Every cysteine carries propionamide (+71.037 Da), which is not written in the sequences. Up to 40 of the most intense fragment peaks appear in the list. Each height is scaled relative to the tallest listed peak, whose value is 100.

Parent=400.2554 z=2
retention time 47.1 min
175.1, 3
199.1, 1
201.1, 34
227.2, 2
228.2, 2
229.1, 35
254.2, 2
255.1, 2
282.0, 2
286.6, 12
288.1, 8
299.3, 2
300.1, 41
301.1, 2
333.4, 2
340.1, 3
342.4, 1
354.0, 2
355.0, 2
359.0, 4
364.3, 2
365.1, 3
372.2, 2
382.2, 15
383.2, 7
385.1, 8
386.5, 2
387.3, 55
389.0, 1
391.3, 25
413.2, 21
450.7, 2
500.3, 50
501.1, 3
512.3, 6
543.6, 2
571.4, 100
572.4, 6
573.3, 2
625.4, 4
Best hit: DLAIVLR, 0.99
PTMs: none; Elemental formula: C36H66N10O10; Calculated monoisotopic mass: 798.4963 Da; Mass error: -0.1 ppm; Explained intensity: 84%; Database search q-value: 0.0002; Observed mass: 798.496 Da
Identified fragments: 175.1 (y1); 288.1 (y2); 387.3 (y3); 500.3 (y4); 571.4 (y5); 286.6 (y5++); 229.1 (b2); 300.1 (b3); 413.2 (b4); 512.3 (b5); 625.4 (b6); 201.1 (a2); 391.3 (precursor-H2O++); 572.4 (y5 isotope)

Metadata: Experimental condition: run type: fraction series; organism: Methanosaeta and Candidatus Velamenicoccus archaeovorus (enrichment culture); material: cells; medium: methanogenic medium with limonene as carbon source; extract: 10 000 S pellet (10kS cells); fraction: gel slice 02. The proteins underwent trypsin digestion. Data were collected with CID fragmentation on LTQ Orbitrap Velos. Fragment m/z values are accurate only to about 0.5.